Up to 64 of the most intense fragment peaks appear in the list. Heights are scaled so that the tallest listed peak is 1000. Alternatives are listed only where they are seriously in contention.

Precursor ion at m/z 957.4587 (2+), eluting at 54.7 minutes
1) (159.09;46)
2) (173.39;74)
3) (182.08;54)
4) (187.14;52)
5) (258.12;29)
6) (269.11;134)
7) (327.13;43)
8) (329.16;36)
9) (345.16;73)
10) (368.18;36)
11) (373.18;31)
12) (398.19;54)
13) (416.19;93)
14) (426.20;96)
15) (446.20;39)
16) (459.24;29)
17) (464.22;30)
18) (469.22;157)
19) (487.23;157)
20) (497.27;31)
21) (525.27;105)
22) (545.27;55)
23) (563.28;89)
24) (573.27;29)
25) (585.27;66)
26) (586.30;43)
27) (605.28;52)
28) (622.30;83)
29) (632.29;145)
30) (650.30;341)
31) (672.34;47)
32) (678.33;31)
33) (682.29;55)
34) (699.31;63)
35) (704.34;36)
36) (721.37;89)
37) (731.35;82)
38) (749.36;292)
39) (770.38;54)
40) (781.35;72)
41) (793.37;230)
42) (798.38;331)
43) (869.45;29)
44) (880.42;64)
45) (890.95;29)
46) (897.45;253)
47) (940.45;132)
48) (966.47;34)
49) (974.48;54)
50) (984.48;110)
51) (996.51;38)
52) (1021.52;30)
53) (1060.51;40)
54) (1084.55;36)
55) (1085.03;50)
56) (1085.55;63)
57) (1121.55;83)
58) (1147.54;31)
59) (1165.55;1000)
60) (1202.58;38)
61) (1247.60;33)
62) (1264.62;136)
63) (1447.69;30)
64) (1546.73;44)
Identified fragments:
182.08,y1 +Y
269.11,y2 +S
368.18,y3 +V
793.37,y7
940.45,y8 +F
1165.55,y11 +PGA
1264.62,y12 +V
345.16,b3 +SAW
416.19,b4 +A
487.23,b5 +A
650.30,b6 +Y
749.36,b7 +V
974.48,b10 +PGA
1121.55,b11 +F
1546.73,b15
563.28,y5-18
1147.54,y11-18
1247.60,y12-17
398.19,b4-18
469.22,b5-18
632.29,b6-18
731.35,b7-18
459.24,a5
622.30,a6
721.37,a7
258.12,internal-AW
327.13,internal-PDN
329.16,internal-AWA
373.18,internal-PGAF
426.20,internal-PDNV
525.27,internal-PDNVV
585.27,internal-PGAFPD
159.09,imm W
Proposed peptides:
1. SAWAAYVPGAFPDNVVSY 99%
Chemical formula: C91H124N20O26
Calculated mass: 1912.8996 Da
Intensity explained: 68%
Bonds covered: 10 of 17
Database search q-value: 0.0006
Source protein: Periplasmic oligopeptide-binding protein (oppA, A0A0D8FXN5)
Residues: 159-176
Organism: Ferrimicrobium acidiphilum
Precursor neutral mass: 1912.903 Da

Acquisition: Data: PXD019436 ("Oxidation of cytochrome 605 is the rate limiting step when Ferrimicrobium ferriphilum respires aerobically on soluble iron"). The sample is from Ferrimicrobium acidiphilum DSM 19497. Sample conditions: run type: fraction series; strain: DSM 19497; material: cells; fraction: basic reverse phase fraction 01. The protease here was trypsin. Which instrument and fragmentation? Orbitrap Fusion and HCD.